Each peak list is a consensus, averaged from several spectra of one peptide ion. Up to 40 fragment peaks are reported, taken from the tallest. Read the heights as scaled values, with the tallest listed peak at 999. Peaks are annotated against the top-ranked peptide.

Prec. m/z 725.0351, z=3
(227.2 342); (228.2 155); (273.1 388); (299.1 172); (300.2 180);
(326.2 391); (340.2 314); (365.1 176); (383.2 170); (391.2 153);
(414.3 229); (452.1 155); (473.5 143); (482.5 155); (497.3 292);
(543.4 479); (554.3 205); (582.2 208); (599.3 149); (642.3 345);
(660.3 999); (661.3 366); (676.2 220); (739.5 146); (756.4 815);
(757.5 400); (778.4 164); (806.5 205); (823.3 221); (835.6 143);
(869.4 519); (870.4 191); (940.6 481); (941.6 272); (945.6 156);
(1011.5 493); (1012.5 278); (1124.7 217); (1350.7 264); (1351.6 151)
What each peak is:
- 869.4: y7
- 940.6: y8
- 1011.5: y9
- 1124.7: y10
- 1350.7: y12
- 676.2: y12^2
- 326.2: b3
- 383.2: b4
- 660.3: b6
- 823.3: b7
- 582.2: b10^2
- 391.2: y3-17
- 642.3: b6-18
- 497.3: b5 or y9-18^2
- 661.3: b6 isotope
- 870.4: y7 isotope
- 941.6: y8 isotope
- 1012.5: y9 isotope
- 1351.6: y12 isotope
What it could be:
1. Q[Gln->pyro-Glu]ITGNYYPELAAL[Label:13C(6)]NVENFK (confidence 99%)
PTMs: cyclisation to pyroglutamate on Q1 and a heavy SILAC label on L13; Elemental formula: C94[13C]6H147N23O31; Monoisotopic mass: 2172.0835 Da; Backbone bonds with an ion: 8 of 18; From protein: Outer membrane protein TolC (tolC, P02930); Organism: Escherichia coli; Residues whose order the peaks leave open: Q1-T3, N5-Y6, P8-E9, L13-K19

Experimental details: Species of origin: Escherichia coli. The technique used to fragment the peptides was HCD. The fragment scans are low resolution (about ±0.5 m/z).